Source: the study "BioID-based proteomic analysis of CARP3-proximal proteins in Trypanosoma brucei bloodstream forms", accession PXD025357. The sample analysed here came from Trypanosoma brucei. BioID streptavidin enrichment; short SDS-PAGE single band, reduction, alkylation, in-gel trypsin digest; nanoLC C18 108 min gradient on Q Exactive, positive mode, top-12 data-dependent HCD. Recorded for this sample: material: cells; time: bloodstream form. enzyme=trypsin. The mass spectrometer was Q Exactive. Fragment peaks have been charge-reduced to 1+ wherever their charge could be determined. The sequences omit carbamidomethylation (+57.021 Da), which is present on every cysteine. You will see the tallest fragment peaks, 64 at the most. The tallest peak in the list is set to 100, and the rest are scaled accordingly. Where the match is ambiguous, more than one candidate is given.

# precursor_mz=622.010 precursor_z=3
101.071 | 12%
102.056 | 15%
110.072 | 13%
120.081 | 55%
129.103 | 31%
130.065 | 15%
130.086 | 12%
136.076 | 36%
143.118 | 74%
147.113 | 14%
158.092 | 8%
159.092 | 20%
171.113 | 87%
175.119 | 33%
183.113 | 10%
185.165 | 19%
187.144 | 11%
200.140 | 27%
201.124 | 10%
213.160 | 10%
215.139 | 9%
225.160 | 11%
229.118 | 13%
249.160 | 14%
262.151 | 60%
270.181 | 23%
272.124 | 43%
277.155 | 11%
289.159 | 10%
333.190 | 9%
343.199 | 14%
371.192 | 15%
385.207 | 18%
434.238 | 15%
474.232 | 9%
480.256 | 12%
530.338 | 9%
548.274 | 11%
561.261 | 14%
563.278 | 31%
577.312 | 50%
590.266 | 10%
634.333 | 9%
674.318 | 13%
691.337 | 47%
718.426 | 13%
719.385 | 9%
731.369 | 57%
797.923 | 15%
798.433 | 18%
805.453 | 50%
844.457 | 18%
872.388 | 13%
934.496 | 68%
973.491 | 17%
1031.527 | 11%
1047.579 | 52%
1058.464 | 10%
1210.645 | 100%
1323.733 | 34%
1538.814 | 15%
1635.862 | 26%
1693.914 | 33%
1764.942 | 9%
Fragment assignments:
m/z 1210.645: y11
m/z 171.113: b2
m/z 143.118: a2
m/z 934.496: y9
m/z 1047.579: y10
m/z 805.453: y8
m/z 272.124: int VGD
m/z 136.076: Imm-Y
m/z 1323.733: y12
m/z 175.119: y1
m/z 1693.914: y16
m/z 270.181: b3
m/z 185.165: int VI-CO
m/z 385.207: int GDVI
m/z 102.056: Imm-E
m/z 797.923: y15^2
m/z 371.192: int VGDV
m/z 249.160: int IY-CO
m/z 718.426: y7
m/z 277.155: int IY
m/z 213.160: int VI
m/z 530.338: y5
m/z 1764.942: y17
m/z 158.092: y1-NH3
Top hit: VAVGDVIYIESSTGAVKR (prob. 99%)
Elemental formula: C82H138N22O27
Explained intensity: 51%
Cleavages seen: 11 of 17
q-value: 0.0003
Source protein: RuvB-like helicase (Tb04.2L9.390, Q581V4)
Species: Trypanosoma brucei
Residues the ladder does not order: G4-V6, S12-T13, G14-K17